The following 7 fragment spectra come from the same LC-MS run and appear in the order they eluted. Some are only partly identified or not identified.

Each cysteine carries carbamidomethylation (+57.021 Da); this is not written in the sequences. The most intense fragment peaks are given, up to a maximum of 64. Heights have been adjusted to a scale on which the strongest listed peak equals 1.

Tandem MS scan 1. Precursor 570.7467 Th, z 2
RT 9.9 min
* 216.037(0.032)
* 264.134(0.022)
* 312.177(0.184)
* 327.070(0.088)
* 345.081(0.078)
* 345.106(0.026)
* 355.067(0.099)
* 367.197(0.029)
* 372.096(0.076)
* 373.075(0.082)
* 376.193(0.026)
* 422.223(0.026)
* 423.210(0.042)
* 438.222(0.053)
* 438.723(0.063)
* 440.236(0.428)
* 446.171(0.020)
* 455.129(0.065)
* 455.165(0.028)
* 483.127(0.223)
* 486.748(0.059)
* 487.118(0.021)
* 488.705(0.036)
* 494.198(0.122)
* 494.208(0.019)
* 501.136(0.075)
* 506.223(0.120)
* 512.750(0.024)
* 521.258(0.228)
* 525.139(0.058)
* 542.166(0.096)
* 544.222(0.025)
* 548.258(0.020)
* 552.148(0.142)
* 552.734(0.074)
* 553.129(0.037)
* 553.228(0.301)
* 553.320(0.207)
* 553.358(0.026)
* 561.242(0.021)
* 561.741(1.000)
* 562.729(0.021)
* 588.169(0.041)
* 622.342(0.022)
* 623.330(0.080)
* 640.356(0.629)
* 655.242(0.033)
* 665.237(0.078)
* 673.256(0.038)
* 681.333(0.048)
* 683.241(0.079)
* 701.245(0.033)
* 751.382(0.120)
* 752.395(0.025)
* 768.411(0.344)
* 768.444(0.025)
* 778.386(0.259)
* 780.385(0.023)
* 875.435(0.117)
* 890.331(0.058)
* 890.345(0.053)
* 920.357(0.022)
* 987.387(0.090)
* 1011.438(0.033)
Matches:
1) EY[Phospho]QSLQHR (99%)
Mods: phosphorylation on Y2
Theoretical neutral mass: 1139.4761 Da
Share of listed intensity explained: 60%
Backbone bonds with an ion: 6 of 7
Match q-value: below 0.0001
Protein match: REST corepressor 3 (RCOR3, Q9P2K3)
Taxon: Homo sapiens
Residues whose order the peaks leave open: H7-R8
Interpreted peaks: y(2)+ at 312.177 | a(2)+ at 345.081 | b(2)-H2O+ at 355.067 | Y[Phospho]Q internal at 372.096 | b(2)+ at 373.075 | y(6)-NH3++ at 376.193 | y(3)-H2O+ at 422.223 | y(3)-NH3+ at 423.210 | y(3)+ at 440.236 | b(3)-H2O+ at 483.127 | b(3)+ at 501.136 | y(7)++ at 506.223 | y(4)+ at 553.320 | parent-H2O++ at 561.741 | b(4)+ at 588.169 | y(5)-H2O+ at 622.342 | y(5)-NH3+ at 623.330 | y(5)+ at 640.356 | b(5)-H2O+ at 683.241 | y(6)-NH3+ at 751.382 | y(6)+ at 768.411 | y(7)+ at 1011.438

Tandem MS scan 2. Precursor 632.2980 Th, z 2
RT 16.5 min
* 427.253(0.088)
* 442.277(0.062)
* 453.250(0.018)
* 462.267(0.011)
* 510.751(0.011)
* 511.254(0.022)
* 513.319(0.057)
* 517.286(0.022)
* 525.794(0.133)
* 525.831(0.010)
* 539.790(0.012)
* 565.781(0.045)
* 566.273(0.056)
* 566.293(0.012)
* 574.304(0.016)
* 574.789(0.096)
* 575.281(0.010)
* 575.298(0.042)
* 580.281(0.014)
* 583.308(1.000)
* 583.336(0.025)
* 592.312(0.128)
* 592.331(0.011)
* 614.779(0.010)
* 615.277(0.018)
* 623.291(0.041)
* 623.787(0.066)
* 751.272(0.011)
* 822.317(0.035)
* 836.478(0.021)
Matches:
1) DQS[Phospho]PSRAPGLR (95%)
Mods: phosphorylation on S3
Theoretical neutral mass: 1262.5769 Da
Share of listed intensity explained: 82%
Backbone bonds with an ion: 5 of 10
Protein match: Heme oxygenase 1 (HMOX1, P09601)
Taxon: Homo sapiens
Residues whose order the peaks leave open: P4-R6, P8-R11
Interpreted peaks: y(8)++ at 427.253 | y(4)+ at 442.277 | y(9)++ at 510.751 | y(5)+ at 513.319 | y(10)-H3PO4++ at 525.794 | y(10)-H2O++ at 565.781 | y(10)-NH3++ at 566.273 | y(10)++ at 574.789 | parent-H3PO4++ at 583.308 | parent-H2O++ at 623.291 | parent-NH3++ at 623.787 | b(6)+ at 751.272 | b(7)+ at 822.317 | y(8)-NH3+ at 836.478

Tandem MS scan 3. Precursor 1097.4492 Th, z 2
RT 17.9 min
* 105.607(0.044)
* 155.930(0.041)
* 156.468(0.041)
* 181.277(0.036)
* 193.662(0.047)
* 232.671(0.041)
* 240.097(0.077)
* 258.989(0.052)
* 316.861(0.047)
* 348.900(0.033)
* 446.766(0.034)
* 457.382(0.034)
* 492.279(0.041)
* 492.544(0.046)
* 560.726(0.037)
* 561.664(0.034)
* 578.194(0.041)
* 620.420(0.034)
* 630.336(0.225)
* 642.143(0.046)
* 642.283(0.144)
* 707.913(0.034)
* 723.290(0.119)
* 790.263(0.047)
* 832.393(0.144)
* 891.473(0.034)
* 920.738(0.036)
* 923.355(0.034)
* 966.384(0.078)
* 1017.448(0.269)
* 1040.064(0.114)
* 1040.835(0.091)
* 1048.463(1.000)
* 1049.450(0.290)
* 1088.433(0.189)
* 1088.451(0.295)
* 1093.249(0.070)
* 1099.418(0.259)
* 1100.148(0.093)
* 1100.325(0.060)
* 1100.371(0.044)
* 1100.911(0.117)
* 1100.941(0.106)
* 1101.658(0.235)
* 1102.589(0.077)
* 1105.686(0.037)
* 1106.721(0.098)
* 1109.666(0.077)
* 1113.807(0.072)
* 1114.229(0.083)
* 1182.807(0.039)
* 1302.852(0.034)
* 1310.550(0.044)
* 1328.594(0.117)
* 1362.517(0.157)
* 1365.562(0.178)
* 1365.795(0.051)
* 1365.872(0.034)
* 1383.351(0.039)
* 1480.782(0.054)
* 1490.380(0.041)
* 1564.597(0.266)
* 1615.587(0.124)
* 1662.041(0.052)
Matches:
1) [Gln->pyro-Glu]-QRGSETGS[Phospho]ETHESDLAPSDK (70%)
2) [Gln->pyro-Glu]-QRGS[Phospho]ETGSETHESDLAPSDK (10%)
3) [Gln->pyro-Glu]-QRGSETGSET[Phospho]HESDLAPSDK (5%)
4) something else (15%)
Protein match: Protein PRRC2A (PRRC2A, P48634)
Taxon: Homo sapiens
Interpreted peaks under the best match: y(6)+ at 630.336 | b(6)+ at 642.283 | y(8)+ at 832.393 | b(17)++ at 923.355 | parent-H3PO4++ at 1048.463 | parent-H2O++ at 1088.451 | y(12)-H2O+ at 1310.550 | y(12)+ at 1328.594 | b(12)+ at 1362.517

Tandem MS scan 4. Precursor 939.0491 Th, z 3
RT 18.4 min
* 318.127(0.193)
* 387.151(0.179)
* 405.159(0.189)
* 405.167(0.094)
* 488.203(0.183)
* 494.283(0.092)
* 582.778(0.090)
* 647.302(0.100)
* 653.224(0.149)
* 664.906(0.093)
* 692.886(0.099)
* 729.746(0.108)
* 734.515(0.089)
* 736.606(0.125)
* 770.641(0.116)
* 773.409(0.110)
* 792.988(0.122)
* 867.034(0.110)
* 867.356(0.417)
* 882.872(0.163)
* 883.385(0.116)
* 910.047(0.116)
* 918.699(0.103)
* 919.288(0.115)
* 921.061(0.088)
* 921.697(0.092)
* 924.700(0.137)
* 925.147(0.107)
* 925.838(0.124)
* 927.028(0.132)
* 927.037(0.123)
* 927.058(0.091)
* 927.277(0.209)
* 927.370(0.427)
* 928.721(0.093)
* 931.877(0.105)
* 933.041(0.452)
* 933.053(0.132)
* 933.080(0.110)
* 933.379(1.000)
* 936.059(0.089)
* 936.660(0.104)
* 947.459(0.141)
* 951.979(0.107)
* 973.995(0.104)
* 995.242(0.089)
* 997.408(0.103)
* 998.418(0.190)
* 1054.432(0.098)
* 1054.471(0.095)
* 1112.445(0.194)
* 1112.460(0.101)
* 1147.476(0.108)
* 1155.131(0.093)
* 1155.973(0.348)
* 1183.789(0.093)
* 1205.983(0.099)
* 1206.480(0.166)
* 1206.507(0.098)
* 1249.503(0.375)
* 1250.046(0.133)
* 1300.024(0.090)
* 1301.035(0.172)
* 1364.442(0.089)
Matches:
1) SETSTSDNTETY[Phospho]QENTSSSGHPTFK (80%)
2) something else (20%)
Interpreted peaks: b(3)+ at 318.127 | b(4)-H2O+ at 387.151 | b(4)+ at 405.159 | b(5)-H2O+ at 488.203 | parent-H2O+++ at 933.041 | parent-NH3+++ at 933.379 | y(9)+ at 947.459 | y(17)++ at 997.408 | y(18)++ at 1054.432 | y(21)++ at 1205.983 | y(21)++ 13C at 1206.480 | y(22)++ at 1249.503 | y(23)++ at 1300.024

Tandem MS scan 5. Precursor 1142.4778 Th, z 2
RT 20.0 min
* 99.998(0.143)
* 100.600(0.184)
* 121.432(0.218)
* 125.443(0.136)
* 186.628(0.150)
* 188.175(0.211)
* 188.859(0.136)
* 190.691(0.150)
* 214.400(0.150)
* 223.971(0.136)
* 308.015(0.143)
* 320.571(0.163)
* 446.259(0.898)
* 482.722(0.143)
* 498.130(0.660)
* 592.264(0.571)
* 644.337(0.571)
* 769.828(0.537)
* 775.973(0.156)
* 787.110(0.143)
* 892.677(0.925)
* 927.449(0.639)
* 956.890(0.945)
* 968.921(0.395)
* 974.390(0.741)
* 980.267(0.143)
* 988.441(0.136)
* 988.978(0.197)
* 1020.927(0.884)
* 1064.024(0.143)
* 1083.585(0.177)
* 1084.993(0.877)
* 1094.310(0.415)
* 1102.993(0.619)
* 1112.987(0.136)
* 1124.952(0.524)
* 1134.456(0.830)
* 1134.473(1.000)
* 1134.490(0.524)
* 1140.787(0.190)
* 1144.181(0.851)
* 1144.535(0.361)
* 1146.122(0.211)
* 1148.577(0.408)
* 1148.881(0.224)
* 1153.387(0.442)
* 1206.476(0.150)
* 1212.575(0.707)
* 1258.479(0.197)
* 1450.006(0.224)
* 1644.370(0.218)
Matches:
1) MLENTDNSS[Phospho]PSTEHSQGLEK (50%)
2) something else (50%)
Interpreted peaks: y(4)+ at 446.259 | y(6)-NH3+ at 644.337 | y(8)+ at 927.449 | b(9)-H3PO4+ at 974.390 | y(11)+ at 1212.575

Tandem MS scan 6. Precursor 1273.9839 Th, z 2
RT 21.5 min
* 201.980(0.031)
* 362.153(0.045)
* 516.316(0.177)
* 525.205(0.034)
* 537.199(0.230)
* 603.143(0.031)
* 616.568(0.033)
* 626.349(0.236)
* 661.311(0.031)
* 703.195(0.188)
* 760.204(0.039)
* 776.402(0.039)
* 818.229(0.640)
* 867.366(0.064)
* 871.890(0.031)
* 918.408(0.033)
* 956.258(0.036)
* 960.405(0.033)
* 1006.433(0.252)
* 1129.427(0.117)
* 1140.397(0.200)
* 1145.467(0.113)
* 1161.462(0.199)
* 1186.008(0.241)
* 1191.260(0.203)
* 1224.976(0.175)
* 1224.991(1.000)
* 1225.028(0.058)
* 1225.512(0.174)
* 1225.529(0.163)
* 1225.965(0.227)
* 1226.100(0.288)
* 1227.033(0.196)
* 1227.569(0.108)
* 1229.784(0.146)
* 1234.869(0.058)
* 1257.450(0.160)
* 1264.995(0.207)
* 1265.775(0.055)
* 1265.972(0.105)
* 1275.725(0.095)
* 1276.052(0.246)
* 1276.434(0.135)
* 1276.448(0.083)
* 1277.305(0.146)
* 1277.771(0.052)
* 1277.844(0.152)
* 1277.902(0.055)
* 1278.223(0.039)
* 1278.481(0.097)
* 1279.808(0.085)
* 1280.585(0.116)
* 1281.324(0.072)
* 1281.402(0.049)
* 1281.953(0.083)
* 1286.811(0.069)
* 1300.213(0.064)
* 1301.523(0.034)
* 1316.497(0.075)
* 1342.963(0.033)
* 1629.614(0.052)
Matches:
1) Y[Phospho]QEDSDPERSDY[Phospho]EEQQLQK (25%)
2) Y[Phospho]QEDSDPERS[Phospho]DYEEQQLQK (25%)
3) YQEDS[Phospho]DPERSDY[Phospho]EEQQLQK (5%)
4) something else (45%)
Interpreted peaks under the best match: y(4)+ at 516.316 | b(5)+ at 703.195 | b(6)+ at 818.229 | y(8)+ at 1145.467 | parent-H3PO4++ at 1224.991 | parent-H2O++ at 1264.995

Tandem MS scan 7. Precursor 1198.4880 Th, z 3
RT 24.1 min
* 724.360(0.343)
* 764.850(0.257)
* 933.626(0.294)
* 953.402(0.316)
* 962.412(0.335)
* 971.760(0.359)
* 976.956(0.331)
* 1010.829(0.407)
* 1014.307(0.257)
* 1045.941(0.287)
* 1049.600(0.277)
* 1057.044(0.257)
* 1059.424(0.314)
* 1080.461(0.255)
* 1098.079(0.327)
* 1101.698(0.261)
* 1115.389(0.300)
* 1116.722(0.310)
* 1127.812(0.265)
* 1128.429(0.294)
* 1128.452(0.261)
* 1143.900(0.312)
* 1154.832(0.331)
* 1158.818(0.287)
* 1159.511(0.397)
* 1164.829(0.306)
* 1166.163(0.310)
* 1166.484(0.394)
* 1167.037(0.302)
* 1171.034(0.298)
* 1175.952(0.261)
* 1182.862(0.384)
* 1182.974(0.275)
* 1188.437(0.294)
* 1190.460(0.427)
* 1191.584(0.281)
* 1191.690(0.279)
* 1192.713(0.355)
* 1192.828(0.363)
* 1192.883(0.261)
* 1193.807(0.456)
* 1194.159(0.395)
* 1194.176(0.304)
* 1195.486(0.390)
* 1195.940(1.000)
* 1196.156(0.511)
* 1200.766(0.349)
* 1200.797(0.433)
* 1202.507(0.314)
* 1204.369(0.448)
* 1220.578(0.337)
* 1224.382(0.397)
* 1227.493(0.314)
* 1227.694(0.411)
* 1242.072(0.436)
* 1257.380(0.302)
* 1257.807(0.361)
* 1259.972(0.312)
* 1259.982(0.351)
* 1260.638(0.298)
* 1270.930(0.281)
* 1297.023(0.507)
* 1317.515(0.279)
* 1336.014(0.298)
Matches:
1) KGNENQDESQTSASSCDETEIQIS[Phospho]NQEEAER (15%)
2) KGNENQDES[Phospho]QTSASSCDETEIQISNQEEAER (10%)
3) KGNENQDESQTSASSCDET[Phospho]EIQISNQEEAER (10%)
4) SRSGSSSS[Phospho]GSSSSNSRTSSTSSTVSSSSYSSSSGSSR (10%)
5) something else (55%)
Interpreted peaks under the best match: y(17)++ at 1059.424 | parent-NH3+++ at 1192.828

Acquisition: Species sampled: Homo sapiens. Conditions of this sample: strain: HEK293T; material: cell lysate; extract: TiO2 phosphopeptide enrichment. Protease used: trypsin.